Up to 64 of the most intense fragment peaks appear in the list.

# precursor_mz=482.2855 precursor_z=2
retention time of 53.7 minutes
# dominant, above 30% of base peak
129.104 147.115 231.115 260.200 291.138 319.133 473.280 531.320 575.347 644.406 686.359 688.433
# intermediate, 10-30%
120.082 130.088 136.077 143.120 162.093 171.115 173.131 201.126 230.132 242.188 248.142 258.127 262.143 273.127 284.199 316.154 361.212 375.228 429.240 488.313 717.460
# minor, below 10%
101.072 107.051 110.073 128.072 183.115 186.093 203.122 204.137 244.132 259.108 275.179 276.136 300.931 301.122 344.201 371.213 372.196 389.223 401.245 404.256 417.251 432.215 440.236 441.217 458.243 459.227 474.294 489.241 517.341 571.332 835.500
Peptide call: QFLSLDLK
Estimated probability: 99%
PTMs: none | Error: +13.2 ppm | Intensity explained: 59% | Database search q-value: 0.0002 | Order taken from the database: none
Assignments: 147.12: y1+ +K; 260.20: y2+ +L; 375.23: y3+ +D; 488.31: y4+ +L; 575.35: y5+ +S; 688.43: y6+ +L; 835.50: y7+ +F; 276.14: b2+ +QF; 389.22: b3+ +L; 129.10: y1-H2O+; 130.09: y1-NH3+; 242.19: y2-H2O+; 258.13: b2-H2O+; 259.11: b2-NH3+; 371.21: b3-H2O+; 372.20: b3-NH3+; 458.24: b4-H2O+; 459.23: b4-NH3+; 571.33: b5-H2O+; 686.36: b6-H2O+; 101.07: a1+; 248.14: a2+; 473.28: precursor-H2O++; 173.13: int LS-CO; 183.12: int LS-H2O; 201.13: int LS; 316.15: int SLD; 429.24: int LSLD; 120.08: imm F

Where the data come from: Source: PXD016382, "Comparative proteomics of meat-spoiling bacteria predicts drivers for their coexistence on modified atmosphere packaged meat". Conditions of this sample: material: bacterial cells; medium: meat simulation medium; time: exponential growth phase. The proteins had been digested by trypsin. The instrument in this experiment was Q Exactive HF-X; ions were fragmented by HCD.